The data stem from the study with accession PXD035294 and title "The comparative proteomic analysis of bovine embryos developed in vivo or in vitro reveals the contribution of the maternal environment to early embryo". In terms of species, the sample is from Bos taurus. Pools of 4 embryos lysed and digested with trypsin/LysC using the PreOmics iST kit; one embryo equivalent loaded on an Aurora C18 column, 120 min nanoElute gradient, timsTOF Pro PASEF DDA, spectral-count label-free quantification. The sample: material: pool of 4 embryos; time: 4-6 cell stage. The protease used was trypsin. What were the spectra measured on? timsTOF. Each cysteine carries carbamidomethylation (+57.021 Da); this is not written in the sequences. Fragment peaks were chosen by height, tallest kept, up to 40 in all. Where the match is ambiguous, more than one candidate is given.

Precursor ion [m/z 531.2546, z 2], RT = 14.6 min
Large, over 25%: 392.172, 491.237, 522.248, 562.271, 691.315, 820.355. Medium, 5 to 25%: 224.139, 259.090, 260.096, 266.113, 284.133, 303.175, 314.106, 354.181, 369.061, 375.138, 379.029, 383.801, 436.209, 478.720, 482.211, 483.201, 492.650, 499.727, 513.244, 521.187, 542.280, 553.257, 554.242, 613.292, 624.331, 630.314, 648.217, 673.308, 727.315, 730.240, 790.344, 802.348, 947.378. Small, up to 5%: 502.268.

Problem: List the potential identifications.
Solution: QLEEAVGCR, probability 99%

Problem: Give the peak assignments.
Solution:
ion	m/z
y3	392.17
y4	491.24
y5	562.27
y6	691.32
y7	820.36
y3-NH3	375.14
y6-H2O	673.31
y7-H2O	802.35
b2-H2O	224.14
b4-NH3	483.20
b5-H2O	553.26
b5-NH3	554.24
p-H2O 2+	522.25
int. EE	259.09